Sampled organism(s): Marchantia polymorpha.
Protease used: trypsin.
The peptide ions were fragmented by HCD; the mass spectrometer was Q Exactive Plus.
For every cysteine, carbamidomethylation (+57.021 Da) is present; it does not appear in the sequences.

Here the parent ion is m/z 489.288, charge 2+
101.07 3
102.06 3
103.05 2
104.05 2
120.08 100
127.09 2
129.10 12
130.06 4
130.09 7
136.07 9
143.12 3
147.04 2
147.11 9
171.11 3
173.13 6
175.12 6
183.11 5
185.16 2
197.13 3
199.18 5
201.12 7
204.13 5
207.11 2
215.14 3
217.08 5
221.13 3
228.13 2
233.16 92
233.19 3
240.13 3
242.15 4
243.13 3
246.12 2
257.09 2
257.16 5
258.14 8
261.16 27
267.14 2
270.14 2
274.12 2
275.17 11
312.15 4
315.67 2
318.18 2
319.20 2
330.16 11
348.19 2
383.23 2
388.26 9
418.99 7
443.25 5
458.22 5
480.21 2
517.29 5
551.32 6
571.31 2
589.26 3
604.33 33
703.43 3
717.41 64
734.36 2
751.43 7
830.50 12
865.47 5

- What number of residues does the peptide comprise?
  8 residues.

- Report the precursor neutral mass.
  976.561 Da, the result of (m/z minus 1.00728) times 2.

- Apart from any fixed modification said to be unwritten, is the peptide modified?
  No, nothing to report.

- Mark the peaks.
  m/z 120.08: imm. F
m/z 233.16: a2
m/z 717.41: y6
m/z 604.33: y5
m/z 261.16: b2
m/z 830.50: y7
m/z 129.10: y1-H2O
m/z 275.17: y2
m/z 330.16: internal-ISE
m/z 388.26: y3
m/z 147.11: y1
m/z 258.14: y2-NH3
m/z 130.09: y1-NH3
m/z 201.12: internal-IS
m/z 173.13: internal-IS-CO
m/z 443.25: internal-LISE
m/z 257.16: y2-H2O
m/z 458.22: internal-SELQ
m/z 183.11: internal-IS-H2O
m/z 517.29: y4
m/z 217.08: internal-SE
m/z 242.15: internal-LQ
m/z 312.15: internal-ISE-H2O
m/z 215.14: internal-EL-CO
m/z 243.13: internal-EL
m/z 101.07: imm. Q
m/z 102.06: imm. E

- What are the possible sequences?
  FLISELQK
Posterior probability: 99%

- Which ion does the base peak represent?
  For m/z 120.08, the assignment is imm. F: the immonium ion of phenylalanine.

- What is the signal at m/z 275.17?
  m/z 275.17 is labelled y2, which refers to the last 2 residues (QK), charge 1+.

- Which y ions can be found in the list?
  y1, y2, y3, y4, y5, y6 and y7.

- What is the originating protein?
  Small ribosomal subunit protein uS4m (RPS4, P26866), residues 28 to 35.